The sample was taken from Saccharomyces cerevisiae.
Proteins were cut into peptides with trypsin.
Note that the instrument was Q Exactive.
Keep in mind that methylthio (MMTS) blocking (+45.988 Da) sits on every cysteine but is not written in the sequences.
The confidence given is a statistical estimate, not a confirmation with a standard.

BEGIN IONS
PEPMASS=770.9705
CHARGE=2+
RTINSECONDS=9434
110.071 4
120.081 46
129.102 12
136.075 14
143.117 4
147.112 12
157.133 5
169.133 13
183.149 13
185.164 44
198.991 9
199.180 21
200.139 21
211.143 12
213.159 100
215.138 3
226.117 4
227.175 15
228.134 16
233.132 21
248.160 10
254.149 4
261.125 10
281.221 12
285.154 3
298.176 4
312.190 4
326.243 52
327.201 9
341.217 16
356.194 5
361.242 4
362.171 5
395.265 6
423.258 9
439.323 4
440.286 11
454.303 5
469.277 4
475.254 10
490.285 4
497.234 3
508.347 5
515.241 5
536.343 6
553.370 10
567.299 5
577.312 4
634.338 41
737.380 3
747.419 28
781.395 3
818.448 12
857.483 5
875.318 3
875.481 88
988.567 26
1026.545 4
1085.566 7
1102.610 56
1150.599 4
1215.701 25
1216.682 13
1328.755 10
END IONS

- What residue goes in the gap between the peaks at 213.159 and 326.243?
  The peaks are 113.084 apart, matching leucine or isoleucine (L/I) with residue mass 113.084.

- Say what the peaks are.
  y(1)-H2O (129.102); y(1) (147.112); a(2) (185.164); internal LL-CO (199.180); internal IN-CO (200.139); b(2) (213.159); internal IT (215.138); internal LL (227.175); internal IN (228.134); y(2) (248.160); internal NLG (285.154); b(3) (326.243); internal LIN (341.217); internal NLGA (356.194); y(3) (361.242); b(4) (439.323); internal LLIN (454.303); y(4) (490.285); b(5)-NH3 (536.343); b(5) (553.370); y(5) (577.312); y(6) (634.338); y(7) (747.419); y(8) (818.448); y(9)-H2O (857.483); y(9) (875.481); y(10) (988.567); y(11)-NH3 (1085.566); y(11) (1102.610); y(12) (1215.701); y(13) (1328.755)

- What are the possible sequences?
  VLLINLGAIGSEITK [99%]